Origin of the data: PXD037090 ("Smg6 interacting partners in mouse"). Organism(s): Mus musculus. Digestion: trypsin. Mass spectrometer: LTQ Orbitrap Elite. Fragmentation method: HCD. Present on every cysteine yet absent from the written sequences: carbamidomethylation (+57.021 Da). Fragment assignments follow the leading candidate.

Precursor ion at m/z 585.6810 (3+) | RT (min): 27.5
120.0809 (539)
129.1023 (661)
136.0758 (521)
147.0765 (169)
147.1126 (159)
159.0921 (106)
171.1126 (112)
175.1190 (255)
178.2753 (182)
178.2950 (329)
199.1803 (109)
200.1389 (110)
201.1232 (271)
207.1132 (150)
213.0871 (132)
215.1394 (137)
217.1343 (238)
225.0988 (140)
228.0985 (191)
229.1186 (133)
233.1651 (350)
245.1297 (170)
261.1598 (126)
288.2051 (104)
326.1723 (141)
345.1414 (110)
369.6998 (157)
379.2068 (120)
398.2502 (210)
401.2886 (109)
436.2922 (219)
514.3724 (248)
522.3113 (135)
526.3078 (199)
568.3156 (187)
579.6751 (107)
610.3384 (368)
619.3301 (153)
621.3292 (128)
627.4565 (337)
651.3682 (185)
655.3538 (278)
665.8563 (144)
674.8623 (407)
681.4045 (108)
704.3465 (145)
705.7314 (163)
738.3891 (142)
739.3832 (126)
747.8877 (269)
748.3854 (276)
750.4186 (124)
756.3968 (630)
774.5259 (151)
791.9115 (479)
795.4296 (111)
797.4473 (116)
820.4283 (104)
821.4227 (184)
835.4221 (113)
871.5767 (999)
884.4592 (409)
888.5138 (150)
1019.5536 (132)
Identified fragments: 175.1190 y1, 288.2051 y2, 401.2886 y3, 514.3724 y4, 627.4565 y5, 774.5259 y6, 871.5767 y7, 436.2922 y7²⁺, 398.2502 b3, 526.3078 b4, 655.3538 b5, 756.3968 b6, 884.4592 b7, 621.3292 b10²⁺, 738.3891 b6-H2O, 739.3832 b6-NH3, 369.6998 b6-H2O²⁺, 579.6751 p-H2O³⁺, 120.0809 imm. F
Peptide: RLQQETQPFLLLLR
Estimated confidence: high
Competing matches: none found
Modifications: none
Elemental formula: C80H135N23O21
Mass error: +0.5 ppm
Matched intensity: 37%
Protein's organism: Mus musculus
Neutral mass: 1754.021 Da
Stretches of unproven order: R1-Q3